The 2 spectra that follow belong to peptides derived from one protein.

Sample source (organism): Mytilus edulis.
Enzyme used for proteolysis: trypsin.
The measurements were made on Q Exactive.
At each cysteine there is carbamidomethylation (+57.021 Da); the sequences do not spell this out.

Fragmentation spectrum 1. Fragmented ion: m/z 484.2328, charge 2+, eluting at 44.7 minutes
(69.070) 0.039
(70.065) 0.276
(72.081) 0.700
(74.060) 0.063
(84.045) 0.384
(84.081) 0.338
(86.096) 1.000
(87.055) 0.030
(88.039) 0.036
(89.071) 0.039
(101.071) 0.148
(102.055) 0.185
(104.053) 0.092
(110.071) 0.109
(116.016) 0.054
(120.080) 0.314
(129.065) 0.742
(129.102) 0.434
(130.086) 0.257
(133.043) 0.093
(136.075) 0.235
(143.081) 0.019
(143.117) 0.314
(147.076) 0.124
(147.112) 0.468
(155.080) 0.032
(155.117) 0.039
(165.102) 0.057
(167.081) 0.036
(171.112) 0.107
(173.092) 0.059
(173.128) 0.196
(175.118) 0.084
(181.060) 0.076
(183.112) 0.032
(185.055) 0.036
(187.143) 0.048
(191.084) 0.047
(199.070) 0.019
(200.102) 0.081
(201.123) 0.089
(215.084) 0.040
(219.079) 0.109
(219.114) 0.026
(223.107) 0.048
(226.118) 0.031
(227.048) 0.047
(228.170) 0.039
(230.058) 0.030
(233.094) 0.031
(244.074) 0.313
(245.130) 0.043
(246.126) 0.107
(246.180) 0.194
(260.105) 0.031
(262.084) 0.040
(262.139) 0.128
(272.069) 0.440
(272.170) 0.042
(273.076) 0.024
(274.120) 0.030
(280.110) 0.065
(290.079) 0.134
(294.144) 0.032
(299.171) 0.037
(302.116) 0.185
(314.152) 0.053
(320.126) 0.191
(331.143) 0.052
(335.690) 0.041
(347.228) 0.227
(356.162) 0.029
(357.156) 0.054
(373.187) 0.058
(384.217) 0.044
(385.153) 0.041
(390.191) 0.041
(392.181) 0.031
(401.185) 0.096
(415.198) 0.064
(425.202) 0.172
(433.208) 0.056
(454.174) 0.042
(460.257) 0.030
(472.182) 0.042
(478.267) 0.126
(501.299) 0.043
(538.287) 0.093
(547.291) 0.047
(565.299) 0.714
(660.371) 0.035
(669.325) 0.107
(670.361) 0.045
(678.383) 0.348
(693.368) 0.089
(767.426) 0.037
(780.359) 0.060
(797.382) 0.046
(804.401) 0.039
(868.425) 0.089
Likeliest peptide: ECISMTVK (near certain)
Identified fragments:
  86.096 immonium L/I
  565.299 y5
  72.081 immonium V
  147.112 y1
  272.069 b2-18
  129.102 y1-18
  84.045 immonium E-18
  678.383 y6
  84.081 immonium K-17
  130.086 y1-17
  347.228 y3
  246.180 y2
  320.126 internal-SMT
  102.055 a1
  302.116 internal-SMT-18
  290.079 b2
  478.267 y4
  133.043 immonium C(cam)
  104.053 immonium M
  74.060 immonium T
  433.208 internal-ISMT
  547.291 y5-18
  472.182 b4-18
  385.153 b3-18
  262.084 a2
  228.170 y2-18
  660.371 y6-18
  460.257 y4-18

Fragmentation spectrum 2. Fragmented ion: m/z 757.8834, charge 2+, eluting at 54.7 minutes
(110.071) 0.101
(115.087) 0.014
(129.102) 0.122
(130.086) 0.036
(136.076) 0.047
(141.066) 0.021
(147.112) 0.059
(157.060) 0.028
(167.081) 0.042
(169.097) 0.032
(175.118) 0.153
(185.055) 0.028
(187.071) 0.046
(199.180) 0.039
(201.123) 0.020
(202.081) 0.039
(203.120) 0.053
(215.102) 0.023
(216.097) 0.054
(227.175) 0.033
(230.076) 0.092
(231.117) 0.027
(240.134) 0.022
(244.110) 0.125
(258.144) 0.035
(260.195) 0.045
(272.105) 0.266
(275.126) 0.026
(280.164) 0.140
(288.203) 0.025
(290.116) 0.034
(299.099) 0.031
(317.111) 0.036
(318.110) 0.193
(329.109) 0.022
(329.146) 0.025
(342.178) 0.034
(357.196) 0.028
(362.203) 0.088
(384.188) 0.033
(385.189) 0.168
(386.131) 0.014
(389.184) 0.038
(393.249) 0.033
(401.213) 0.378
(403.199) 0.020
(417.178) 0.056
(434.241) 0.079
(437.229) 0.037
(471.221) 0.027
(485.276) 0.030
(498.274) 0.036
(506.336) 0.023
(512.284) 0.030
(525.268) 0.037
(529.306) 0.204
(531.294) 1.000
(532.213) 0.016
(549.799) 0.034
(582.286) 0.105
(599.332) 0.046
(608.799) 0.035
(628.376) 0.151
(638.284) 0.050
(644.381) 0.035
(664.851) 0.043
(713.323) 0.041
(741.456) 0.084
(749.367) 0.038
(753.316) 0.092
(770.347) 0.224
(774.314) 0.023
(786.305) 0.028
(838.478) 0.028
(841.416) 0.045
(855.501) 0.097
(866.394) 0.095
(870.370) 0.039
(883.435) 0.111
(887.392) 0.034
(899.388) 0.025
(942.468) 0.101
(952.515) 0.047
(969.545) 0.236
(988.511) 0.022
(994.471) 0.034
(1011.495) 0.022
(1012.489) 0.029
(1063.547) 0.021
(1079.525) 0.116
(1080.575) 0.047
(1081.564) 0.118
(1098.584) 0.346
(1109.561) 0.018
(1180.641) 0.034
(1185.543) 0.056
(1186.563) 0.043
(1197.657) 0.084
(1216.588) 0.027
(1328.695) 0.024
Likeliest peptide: ADMVENNLVKPER (near certain)
Identified fragments:
  401.213 y3
  1098.584 y9
  969.545 y8
  529.306 y4
  318.110 b3
  175.118 y1
  628.376 y5
  1081.564 y9-17
  855.501 y7
  741.456 y6
  1197.657 y10
  417.178 b4
  952.515 y8-17
  1080.575 y9-18
  187.071 b2
  599.332 y10(2+)
  664.851 y11(2+)
  870.370 b8-17
  389.184 a4
  749.367 precursor-17(2+)
  290.116 a3
  342.178 internal-NNL
  549.799 y9(2+)
  887.392 b8
  384.188 y3-17
  512.284 y4-17
  485.276 y8(2+)
  838.478 y7-17
  471.221 internal-ENNL
  1328.695 y11
  774.314 b7

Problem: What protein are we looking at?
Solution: Dynamin-like GTPase OPA1, mitochondrial (MEDL_40727, A0A8S3TBF0).

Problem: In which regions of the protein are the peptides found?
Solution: ECISMTVK (132-139), ADMVENNLVKPER (221-233).

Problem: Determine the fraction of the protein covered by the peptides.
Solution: The peptides include 21 of the 713 residues of the protein (3%).